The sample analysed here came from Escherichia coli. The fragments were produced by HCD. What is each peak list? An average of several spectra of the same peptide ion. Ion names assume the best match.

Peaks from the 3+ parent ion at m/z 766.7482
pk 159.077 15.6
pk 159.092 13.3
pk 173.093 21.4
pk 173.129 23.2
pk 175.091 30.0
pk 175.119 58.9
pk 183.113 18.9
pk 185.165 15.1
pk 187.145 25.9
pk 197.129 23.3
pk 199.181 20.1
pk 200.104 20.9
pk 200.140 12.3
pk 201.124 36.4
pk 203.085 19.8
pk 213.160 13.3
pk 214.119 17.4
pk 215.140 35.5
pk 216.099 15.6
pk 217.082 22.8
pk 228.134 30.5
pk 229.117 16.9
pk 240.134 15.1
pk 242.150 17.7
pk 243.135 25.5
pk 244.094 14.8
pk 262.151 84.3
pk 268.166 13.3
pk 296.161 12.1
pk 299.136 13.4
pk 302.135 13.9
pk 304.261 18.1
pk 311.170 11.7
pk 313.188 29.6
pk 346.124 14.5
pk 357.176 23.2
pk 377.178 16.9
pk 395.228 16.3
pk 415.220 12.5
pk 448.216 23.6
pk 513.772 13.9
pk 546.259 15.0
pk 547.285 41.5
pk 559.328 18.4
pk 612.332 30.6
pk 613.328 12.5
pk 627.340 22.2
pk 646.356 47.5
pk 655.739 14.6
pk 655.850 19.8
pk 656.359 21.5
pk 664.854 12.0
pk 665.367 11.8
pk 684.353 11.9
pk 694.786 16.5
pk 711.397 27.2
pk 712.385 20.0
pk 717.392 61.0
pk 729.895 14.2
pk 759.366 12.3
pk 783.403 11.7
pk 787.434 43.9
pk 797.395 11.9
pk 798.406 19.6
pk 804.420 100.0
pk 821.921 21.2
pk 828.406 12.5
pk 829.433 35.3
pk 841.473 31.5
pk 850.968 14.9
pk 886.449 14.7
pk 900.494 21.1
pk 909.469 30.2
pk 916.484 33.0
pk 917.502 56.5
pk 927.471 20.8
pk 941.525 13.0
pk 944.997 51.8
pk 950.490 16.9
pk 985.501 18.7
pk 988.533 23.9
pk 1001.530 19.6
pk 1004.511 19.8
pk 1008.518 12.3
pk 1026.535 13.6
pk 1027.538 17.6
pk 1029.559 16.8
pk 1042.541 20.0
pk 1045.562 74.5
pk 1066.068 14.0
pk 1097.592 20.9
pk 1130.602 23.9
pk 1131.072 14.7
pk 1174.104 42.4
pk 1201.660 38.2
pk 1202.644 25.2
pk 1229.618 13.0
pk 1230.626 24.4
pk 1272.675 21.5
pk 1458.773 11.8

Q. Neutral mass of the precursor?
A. Taking the proton mass 1.00728 off the m/z and then multiplying by 3 gives 2297.223 Da.

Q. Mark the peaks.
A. 159.08 is int(SA), 173.13 is int(LS-CO), 175.12 is y1, 183.11 is int(LS-H2O), 185.17 is int(IV-CO), 200.10 is b2, 200.14 is int(AK[+27.9949]-CO), 201.12 is int(LS), 213.16 is int(IV), 214.12 is int(K[+27.9949]G), 216.10 is y4-NH3²⁺, 217.08 is int(SE), 228.13 is int(AK[+27.9949]), 229.12 is int(EV), 242.15 is int(GAL), 262.15 is y2, 296.16 is b3-NH3, 313.19 is b3, 377.18 is y3, 395.23 is b4-NH3, 415.22 is int(VSEV), 448.22 is y4, 547.29 is y5, 612.33 is b6, 613.33 is b6 13C, 627.34 is b12²⁺, 646.36 is y6, 655.85 is b13²⁺, 656.36 is b13²⁺ 13C, 711.40 is b7, 717.39 is y7, 804.42 is y8, 900.49 is y9-NH3, 909.47 is b9-H2O, 917.50 is y9, 927.47 is b9, 988.53 is y10, 1008.52 is b10-H2O, 1026.54 is b10, 1027.54 is y11-H2O, 1045.56 is y11, 1097.59 is b11, 1201.66 is y12, 1202.64 is y12 13C, 1272.68 is y13

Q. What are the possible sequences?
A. QAIVAEVSEVAK[+27.9949]GALSAVVADSR (0.99)

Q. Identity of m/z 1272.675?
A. m/z 1272.675 represents y13, namely the last 13 residues (AKGALSAVVADSR), charge 1+.